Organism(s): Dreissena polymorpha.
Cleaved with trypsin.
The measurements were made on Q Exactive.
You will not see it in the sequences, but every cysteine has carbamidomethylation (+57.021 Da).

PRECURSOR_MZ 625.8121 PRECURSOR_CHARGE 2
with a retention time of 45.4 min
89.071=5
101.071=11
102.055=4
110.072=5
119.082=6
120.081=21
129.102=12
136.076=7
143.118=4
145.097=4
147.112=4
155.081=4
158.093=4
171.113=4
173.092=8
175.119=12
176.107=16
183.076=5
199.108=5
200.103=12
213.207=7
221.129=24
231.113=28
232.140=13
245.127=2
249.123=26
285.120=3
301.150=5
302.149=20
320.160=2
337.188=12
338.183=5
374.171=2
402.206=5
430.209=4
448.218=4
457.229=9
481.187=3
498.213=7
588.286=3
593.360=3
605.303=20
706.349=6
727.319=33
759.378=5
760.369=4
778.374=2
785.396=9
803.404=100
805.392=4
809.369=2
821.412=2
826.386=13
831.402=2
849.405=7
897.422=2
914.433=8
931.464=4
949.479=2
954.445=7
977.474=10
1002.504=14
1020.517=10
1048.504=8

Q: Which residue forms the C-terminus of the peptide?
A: R (arginine).

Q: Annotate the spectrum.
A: [(175.12, "y1 +R"), (232.14, "y2 +G"), (605.30, "y5 +PFE"), (706.35, "y6 +T"), (803.40, "y7 +P"), (402.21, "y7²⁺"), (931.46, "y8 +Q"), (1002.50, "y9 +A"), (249.12, "b2 +FT"), (320.16, "b3 +A"), (448.22, "b4 +Q"), (158.09, "y1-NH3"), (785.40, "y7-H2O"), (914.43, "y8-NH3"), (457.23, "y8-H2O²⁺"), (231.11, "b2-H2O"), (302.15, "b3-H2O"), (430.21, "b4-H2O"), (221.13, "a2"), (145.10, "TA-CO internal"), (155.08, "TA-H2O internal"), (171.11, "PT-CO internal"), (173.09, "TA internal"), (199.11, "PT internal"), (200.10, "AQ internal"), (245.13, "PF internal"), (301.15, "TAQ internal"), (374.17, "PFE internal"), (101.07, "imm Q"), (102.06, "imm E"), (120.08, "imm F")]

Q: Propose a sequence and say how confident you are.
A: FTAQPTPFEGR 0.99

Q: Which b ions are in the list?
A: b2, b3 and b4.